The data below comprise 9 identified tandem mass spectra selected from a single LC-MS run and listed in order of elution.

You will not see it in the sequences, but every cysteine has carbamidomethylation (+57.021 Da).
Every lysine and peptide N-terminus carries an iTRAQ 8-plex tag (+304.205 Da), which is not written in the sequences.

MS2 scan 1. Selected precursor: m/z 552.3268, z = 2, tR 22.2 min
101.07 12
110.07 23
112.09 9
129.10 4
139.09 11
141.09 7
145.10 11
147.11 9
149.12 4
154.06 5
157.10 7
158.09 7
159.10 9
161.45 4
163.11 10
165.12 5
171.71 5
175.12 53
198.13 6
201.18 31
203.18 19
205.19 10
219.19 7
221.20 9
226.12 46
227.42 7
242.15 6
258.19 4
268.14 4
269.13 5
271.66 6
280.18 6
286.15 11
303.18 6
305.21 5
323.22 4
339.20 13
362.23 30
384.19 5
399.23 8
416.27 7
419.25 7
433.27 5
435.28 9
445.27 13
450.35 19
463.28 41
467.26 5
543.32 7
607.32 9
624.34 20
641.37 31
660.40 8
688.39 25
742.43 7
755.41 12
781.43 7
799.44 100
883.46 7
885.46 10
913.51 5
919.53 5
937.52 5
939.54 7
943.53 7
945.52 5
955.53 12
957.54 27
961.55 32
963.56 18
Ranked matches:
1) GTPQIQR, 0.95
Molecular formula: C40[13C]7H82N15[15N]O14; Precursor neutral mass: 1102.639 Da
Identified fragments: 101.07 [imm Q] | 112.09 [imm R-NH3] | 158.09 [y1-NH3] | 175.12 [y1] | 286.15 [y2-NH3] | 303.18 [y2] | 305.21 [intact tag] | 339.20 [internal PQI] | 362.23 [b1] | 399.23 [y3-NH3] | 416.27 [y3] | 435.28 [a2] | 445.27 [b2-H2O] | 463.28 [b2] | 467.26 [internal PQIQ] | 543.32 [precursor-H2O++] | 624.34 [y5-NH3] | 641.37 [y5] | 660.40 [a4] | 688.39 [b4] | 742.43 [y6]

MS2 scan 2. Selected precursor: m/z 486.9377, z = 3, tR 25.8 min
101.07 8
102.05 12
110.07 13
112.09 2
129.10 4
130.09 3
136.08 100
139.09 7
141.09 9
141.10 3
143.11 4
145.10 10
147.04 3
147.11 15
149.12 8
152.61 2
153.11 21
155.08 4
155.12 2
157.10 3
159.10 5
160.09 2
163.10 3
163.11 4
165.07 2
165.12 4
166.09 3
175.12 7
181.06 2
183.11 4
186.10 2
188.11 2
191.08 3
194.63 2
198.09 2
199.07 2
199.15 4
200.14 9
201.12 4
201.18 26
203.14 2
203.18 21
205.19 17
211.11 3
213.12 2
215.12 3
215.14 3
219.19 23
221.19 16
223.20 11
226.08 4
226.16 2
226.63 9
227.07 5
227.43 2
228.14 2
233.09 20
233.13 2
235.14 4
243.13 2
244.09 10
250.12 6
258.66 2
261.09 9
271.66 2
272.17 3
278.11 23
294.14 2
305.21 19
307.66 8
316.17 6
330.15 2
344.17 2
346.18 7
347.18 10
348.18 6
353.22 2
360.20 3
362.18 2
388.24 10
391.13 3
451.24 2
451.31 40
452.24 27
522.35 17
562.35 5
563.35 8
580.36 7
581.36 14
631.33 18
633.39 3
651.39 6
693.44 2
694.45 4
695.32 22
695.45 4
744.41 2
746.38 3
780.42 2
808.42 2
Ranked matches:
1) M[Oxidation]QDLEAK, 0.85
Molecular formula: C48[13C]14H107N15[15N]2O20S; Precursor neutral mass: 1457.791 Da
Identified fragments: 101.07 [imm Q] | 102.05 [imm E] | 226.16 [y1++] | 305.21 [intact tag] | 451.31 [y1] | 452.24 [b1] | 522.35 [y2] | 631.33 [b3-CH4SO] | 633.39 [y3-H2O] | 651.39 [y3] | 695.32 [b3] | 744.41 [b4-CH4SO]

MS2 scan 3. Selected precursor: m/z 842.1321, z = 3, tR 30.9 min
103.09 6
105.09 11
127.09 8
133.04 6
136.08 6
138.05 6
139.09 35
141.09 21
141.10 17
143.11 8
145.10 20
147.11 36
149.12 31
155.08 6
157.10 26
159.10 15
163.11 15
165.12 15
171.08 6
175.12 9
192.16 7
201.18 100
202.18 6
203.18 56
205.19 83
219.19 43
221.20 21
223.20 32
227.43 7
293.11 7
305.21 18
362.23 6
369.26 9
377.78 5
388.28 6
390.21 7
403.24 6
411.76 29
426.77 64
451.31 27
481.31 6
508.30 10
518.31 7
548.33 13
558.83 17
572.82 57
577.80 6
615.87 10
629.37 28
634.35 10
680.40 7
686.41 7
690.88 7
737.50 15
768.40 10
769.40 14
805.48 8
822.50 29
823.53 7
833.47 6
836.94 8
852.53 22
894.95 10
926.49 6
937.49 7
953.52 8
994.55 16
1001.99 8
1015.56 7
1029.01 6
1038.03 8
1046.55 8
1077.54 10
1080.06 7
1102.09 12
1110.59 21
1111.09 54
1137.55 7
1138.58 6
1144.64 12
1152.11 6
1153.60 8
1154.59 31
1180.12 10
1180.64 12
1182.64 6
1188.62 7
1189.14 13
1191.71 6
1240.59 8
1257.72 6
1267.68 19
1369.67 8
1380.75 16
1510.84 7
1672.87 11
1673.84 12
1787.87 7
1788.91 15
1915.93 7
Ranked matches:
1) KDYELLCGDNTRK, 0.99
Molecular formula: C88[13C]21H182N29[15N]3O33S; Precursor neutral mass: 2523.374 Da
Identified fragments: 133.04 [imm C(cam)] | 136.08 [imm Y] | 305.21 [intact tag] | 369.26 [b1++] | 403.24 [y4-NH3++] | 411.76 [y4++] | 426.77 [b2++] | 451.31 [y1] | 508.30 [b3++] | 572.82 [b4++] | 577.80 [y7++] | 629.37 [b5++] | 690.88 [y9++] | 737.50 [b1] | 805.48 [y4-NH3] | 822.50 [y4] | 836.94 [y11++] | 852.53 [b2] | 994.55 [y6] | 1029.01 [b12-NH3++] | 1137.55 [y7-NH3] | 1144.64 [b4] | 1154.59 [y7] | 1257.72 [b5] | 1267.68 [y8] | 1380.75 [y9] | 1672.87 [y11] | 1787.87 [y12]

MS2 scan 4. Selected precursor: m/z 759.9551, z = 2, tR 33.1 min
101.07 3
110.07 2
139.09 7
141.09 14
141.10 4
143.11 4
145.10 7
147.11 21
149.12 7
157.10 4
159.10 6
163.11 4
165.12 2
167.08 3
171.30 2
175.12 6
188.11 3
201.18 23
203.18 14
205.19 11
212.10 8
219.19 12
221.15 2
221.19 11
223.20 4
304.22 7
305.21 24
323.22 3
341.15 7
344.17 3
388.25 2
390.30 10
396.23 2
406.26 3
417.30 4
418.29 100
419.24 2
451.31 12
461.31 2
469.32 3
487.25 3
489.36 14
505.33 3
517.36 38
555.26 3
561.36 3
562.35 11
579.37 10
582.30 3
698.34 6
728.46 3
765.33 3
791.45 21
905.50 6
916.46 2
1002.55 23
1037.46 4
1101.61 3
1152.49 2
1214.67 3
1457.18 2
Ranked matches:
1) LVPNPDQK, 0.99
Molecular formula: C54[13C]14H115N17[15N]2O19; Precursor neutral mass: 1517.896 Da
Identified fragments: 101.07 [imm Q] | 305.21 [intact tag] | 390.30 [a1] | 396.23 [y4++] | 418.29 [b1] | 451.31 [y1] | 489.36 [a2] | 517.36 [b2] | 561.36 [y2-H2O] | 562.35 [y2-NH3] | 579.37 [y2] | 728.46 [b4] | 791.45 [y4] | 905.50 [y5] | 1002.55 [y6] | 1101.61 [y7]

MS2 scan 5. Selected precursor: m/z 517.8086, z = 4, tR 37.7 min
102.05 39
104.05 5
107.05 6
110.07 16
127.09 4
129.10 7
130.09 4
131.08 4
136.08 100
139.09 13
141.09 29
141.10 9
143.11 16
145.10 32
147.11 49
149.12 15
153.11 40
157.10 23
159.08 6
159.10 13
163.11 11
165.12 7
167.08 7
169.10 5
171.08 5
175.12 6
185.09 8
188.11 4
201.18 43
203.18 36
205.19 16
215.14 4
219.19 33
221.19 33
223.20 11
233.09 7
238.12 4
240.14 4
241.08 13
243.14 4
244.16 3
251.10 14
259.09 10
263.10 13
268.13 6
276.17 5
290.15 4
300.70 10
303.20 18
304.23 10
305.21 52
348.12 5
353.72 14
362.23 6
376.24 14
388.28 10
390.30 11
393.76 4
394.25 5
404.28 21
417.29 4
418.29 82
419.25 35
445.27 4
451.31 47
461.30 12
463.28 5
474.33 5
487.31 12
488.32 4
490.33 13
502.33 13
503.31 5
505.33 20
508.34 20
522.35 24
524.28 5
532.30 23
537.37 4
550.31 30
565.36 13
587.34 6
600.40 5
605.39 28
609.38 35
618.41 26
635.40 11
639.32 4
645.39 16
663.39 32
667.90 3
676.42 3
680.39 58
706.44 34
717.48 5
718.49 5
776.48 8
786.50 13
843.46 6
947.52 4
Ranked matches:
1) LFDYSKPSAK, 0.99
Molecular formula: C75[13C]21H154N21[15N]3O25; Precursor neutral mass: 2067.205 Da
Identified fragments: 136.08 [imm Y] | 353.72 [y4++] | 390.30 [a1] | 418.29 [b1] | 451.31 [y1] | 505.33 [y2-NH3] | 522.35 [y2] | 537.37 [a2] | 565.36 [b2] | 609.38 [y3] | 680.39 [b3] | 706.44 [y4] | 843.46 [b4]

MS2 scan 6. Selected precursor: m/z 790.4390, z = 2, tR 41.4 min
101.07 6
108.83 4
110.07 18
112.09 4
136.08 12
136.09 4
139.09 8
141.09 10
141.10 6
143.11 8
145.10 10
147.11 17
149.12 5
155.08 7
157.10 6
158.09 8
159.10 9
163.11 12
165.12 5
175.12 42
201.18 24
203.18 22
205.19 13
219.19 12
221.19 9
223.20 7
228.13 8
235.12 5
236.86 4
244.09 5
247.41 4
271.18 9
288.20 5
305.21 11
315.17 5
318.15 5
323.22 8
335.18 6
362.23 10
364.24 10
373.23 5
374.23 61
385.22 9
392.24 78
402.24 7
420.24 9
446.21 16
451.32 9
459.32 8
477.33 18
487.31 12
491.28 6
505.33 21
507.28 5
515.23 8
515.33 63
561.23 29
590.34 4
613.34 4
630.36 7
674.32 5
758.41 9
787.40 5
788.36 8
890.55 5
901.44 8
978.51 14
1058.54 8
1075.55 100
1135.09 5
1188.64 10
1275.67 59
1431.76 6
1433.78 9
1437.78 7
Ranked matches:
1) SIPGYQDINLR, 0.99
Molecular formula: C63[13C]7H114N19[15N]O21; Precursor neutral mass: 1578.863 Da
Identified fragments: 101.07 [imm Q] | 112.09 [imm R-NH3] | 136.08 [imm Y] | 155.08 [internal PG] | 158.09 [y1-NH3] | 175.12 [y1] | 228.13 [internal IN] | 244.09 [internal QD] | 271.18 [y2-NH3] | 288.20 [y2] | 318.15 [internal PGY] | 364.24 [a1] | 385.22 [y3-NH3] | 392.24 [b1] | 402.24 [y3] | 477.33 [a2] | 487.31 [b2-H2O] | 505.33 [b2] | 515.33 [y4] | 561.23 [internal PGYQD] | 613.34 [y5-NH3] | 630.36 [y5] | 758.41 [y6] | 978.51 [y8] | 1058.54 [y9-NH3] | 1075.55 [y9] | 1188.64 [y10] | 1275.67 [b9-NH3]

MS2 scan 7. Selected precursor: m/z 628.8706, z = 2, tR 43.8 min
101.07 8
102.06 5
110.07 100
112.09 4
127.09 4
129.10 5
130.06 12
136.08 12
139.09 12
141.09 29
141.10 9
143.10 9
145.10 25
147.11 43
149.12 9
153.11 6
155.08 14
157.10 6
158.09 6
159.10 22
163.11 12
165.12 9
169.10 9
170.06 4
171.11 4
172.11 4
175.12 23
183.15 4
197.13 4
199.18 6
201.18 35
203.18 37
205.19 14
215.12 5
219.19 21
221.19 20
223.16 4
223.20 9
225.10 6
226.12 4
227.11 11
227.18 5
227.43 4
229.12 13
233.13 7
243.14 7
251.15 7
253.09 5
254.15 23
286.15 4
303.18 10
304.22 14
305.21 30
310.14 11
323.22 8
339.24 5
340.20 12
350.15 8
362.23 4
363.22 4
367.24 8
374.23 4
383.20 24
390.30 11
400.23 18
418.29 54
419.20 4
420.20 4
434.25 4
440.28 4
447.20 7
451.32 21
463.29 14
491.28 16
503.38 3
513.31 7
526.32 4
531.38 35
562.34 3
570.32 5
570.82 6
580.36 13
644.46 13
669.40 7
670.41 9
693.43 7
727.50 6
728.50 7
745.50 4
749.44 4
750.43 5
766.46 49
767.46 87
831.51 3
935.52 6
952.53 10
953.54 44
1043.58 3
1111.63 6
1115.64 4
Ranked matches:
1) WPGVLPAGR, 0.90
Molecular formula: C52[13C]7H93N16[15N]O13; Precursor neutral mass: 1255.727 Da
Identified fragments: 112.09 [imm R-NH3] | 158.09 [y1-NH3] | 175.12 [y1] | 215.12 [y2-NH3] | 286.15 [y3-NH3] | 303.18 [y3] | 383.20 [y4-NH3] | 400.23 [y4] | 463.29 [a1] | 513.31 [y5] | 669.40 [y7] | 766.46 [y8]

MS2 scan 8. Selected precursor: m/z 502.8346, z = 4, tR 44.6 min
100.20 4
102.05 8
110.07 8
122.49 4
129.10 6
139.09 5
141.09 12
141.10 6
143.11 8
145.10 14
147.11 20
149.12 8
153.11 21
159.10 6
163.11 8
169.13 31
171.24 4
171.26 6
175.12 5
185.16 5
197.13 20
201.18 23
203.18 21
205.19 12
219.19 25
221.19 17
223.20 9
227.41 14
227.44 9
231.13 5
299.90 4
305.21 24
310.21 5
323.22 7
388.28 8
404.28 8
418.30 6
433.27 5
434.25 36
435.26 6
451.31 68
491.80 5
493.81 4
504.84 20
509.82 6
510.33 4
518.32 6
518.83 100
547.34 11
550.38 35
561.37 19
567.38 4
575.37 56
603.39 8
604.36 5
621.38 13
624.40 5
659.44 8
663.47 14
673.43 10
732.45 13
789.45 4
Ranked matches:
1) ELGKLPVIVK, 0.99
Molecular formula: C73[13C]21H166N21[15N]3O22; Precursor neutral mass: 2007.309 Da
Identified fragments: 102.05 [imm E] | 305.21 [intact tag] | 434.25 [b1] | 451.31 [y1] | 518.83 [b4++] | 547.34 [b2] | 550.38 [y2] | 575.37 [b5++] | 604.36 [b3] | 663.47 [y3] | 673.43 [b7++]

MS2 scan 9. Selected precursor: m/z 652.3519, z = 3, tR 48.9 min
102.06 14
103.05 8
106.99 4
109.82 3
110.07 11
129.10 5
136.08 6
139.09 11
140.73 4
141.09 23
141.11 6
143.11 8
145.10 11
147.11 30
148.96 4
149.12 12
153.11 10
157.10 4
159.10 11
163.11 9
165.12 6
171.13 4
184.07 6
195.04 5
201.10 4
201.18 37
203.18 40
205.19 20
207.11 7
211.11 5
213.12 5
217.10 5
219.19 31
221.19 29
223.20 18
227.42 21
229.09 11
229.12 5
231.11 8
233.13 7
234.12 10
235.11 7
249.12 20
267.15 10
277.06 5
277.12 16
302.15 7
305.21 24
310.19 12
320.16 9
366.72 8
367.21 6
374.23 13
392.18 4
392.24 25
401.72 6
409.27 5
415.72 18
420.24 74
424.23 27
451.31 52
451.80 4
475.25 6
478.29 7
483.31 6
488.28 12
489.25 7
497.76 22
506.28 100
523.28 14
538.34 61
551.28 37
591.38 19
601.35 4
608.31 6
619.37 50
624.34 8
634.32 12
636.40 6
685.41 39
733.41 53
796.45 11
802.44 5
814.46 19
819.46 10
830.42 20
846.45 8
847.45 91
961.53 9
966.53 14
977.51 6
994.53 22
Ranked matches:
1) SNINNFFEFSK, 0.99
Molecular formula: C76[13C]14H135N21[15N]2O25; Precursor neutral mass: 1954.034 Da
Identified fragments: 102.06 [imm E] | 249.12 [internal FE-CO] | 277.12 [internal FE] | 305.21 [intact tag] | 392.24 [b1] | 451.31 [y1] | 478.29 [a2] | 488.28 [b2-H2O] | 489.25 [b2-NH3] | 506.28 [b2] | 538.34 [y2] | 591.38 [a3] | 601.35 [b3-H2O] | 619.37 [b3] | 685.41 [y3] | 733.41 [b4] | 796.45 [y4-H2O] | 814.46 [y4] | 819.46 [a5] | 830.42 [b5-NH3] | 847.45 [b5] | 961.53 [y5] | 994.53 [b6]

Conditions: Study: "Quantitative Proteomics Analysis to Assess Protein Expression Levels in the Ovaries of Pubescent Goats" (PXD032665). Organism(s): Capra hircus. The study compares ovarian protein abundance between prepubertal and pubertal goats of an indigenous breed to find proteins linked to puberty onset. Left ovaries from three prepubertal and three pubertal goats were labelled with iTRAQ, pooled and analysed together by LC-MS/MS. Conditions of this sample: strain: Anhui white goat; material: ovary; itraq mix: prepubertal and pubertal ovaries. Cleavage enzyme: trypsin. The peptides were measured on Q Exactive HF.